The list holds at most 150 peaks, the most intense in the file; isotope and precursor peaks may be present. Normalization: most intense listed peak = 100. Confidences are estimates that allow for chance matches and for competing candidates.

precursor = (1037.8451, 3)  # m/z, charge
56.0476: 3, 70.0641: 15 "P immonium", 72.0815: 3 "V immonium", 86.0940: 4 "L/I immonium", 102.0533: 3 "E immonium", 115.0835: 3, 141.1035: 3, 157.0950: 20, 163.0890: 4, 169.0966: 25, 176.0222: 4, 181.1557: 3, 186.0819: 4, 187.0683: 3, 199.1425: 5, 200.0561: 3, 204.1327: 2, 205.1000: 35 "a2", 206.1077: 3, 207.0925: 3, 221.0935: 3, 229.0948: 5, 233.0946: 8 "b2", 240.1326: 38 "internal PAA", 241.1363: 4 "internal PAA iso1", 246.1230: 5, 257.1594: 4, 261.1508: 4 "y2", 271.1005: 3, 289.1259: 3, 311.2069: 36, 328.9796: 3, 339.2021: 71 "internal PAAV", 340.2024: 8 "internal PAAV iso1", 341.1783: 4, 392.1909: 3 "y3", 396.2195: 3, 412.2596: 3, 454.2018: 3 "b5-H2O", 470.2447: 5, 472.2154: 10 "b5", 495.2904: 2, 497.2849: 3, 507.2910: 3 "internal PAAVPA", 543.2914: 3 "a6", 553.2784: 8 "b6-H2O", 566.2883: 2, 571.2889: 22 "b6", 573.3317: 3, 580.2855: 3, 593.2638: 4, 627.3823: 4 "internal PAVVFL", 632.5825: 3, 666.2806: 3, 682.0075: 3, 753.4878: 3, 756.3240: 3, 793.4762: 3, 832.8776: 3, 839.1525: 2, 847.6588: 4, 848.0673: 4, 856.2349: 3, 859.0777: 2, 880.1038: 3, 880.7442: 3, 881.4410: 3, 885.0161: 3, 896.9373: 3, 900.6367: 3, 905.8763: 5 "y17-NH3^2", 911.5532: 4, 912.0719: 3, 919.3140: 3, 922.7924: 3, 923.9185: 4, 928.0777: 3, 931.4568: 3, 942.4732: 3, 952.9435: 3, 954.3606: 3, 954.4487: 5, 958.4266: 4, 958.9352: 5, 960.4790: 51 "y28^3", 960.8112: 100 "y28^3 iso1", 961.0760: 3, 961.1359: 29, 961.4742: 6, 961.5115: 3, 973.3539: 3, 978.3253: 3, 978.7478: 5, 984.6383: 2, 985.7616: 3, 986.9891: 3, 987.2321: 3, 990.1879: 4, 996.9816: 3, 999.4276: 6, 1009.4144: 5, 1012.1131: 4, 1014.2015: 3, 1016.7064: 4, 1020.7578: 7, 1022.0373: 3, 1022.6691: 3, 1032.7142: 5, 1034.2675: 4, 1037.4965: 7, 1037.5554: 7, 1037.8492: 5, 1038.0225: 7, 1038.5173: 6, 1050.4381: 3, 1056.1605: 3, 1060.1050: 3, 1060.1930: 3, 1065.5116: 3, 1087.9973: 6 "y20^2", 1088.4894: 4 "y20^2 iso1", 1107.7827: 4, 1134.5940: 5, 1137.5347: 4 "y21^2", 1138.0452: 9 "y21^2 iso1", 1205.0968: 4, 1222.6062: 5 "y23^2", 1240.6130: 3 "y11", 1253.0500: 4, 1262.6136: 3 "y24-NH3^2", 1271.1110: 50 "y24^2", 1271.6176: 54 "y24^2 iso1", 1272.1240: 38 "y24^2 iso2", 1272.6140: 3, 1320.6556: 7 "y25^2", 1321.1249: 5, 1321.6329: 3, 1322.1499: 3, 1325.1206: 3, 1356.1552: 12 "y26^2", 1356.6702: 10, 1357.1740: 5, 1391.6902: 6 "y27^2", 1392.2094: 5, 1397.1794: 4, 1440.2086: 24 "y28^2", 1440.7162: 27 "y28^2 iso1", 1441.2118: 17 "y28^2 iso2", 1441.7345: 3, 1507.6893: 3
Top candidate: TMPAAVPAVVFLSGGQSEEEATLNLNAMNK + a sodium ion in place of a proton (+21.982 Da) (site open), 0.35; another sequence or form, 0.65

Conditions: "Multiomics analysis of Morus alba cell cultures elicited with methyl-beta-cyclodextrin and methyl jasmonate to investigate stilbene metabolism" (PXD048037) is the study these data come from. The sample originates from Morus alba. The sample: material: suspension culture cells; extract: total protein, phenol extraction, tryptic digest; time: 24 h. Digestion enzyme: trypsin. Peptides were fragmented with CID and the spectra were recorded on 6550 iFunnel Q-TOF LC/MS.